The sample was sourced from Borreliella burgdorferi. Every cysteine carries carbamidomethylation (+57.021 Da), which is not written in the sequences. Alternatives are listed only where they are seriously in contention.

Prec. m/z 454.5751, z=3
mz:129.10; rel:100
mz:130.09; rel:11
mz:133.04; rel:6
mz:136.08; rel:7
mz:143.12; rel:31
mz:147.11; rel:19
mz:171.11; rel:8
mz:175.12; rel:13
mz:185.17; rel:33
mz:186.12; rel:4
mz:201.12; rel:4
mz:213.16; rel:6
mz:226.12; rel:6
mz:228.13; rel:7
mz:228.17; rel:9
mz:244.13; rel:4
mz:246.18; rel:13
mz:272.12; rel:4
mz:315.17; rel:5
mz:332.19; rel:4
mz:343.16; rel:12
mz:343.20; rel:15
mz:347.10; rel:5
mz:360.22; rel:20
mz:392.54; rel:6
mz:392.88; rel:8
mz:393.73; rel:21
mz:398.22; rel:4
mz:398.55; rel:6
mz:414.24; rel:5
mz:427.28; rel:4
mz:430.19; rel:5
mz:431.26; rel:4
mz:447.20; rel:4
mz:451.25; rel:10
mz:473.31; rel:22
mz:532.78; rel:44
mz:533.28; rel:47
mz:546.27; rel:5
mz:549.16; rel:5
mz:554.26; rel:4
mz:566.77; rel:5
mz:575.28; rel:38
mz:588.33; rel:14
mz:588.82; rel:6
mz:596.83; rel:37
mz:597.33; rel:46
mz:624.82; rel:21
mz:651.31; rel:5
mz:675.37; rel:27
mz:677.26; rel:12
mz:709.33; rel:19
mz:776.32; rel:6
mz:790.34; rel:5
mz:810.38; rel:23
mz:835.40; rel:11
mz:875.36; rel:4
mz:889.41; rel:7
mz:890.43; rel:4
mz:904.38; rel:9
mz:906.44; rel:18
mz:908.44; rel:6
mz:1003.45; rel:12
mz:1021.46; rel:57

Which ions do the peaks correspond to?
147.11 is y1 +K, 246.18 is y2 +V, 360.22 is y3 +N, 473.31 is y4 +I, 588.33 is y5 +D, 675.37 is y6 +S, 835.40 is y7 +C, 906.44 is y8 +A, 1021.46 is y9 +D, 575.28 is y10^2 +K, 624.82 is y11^2 +V, 213.16 is b2 +IV, 889.41 is b8, 129.10 is y1-H2O, 130.09 is y1-NH3, 228.17 is y2-H2O, 343.20 is y3-NH3, 1003.45 is y9-H2O, 566.77 is y10-NH3^2, 185.17 is a2, 315.17 is internal-KDA, 343.16 is internal-DIN, 347.10 is internal-DAC, 414.24 is internal-VKDA, 430.19 is internal-SDIN, 133.04 is imm(C(cam)), 890.43 is b8 isotope

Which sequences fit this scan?
IVKDACSDINVK 99%

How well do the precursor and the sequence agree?
Error in ppm: +1.0 (calculated m/z 454.5746).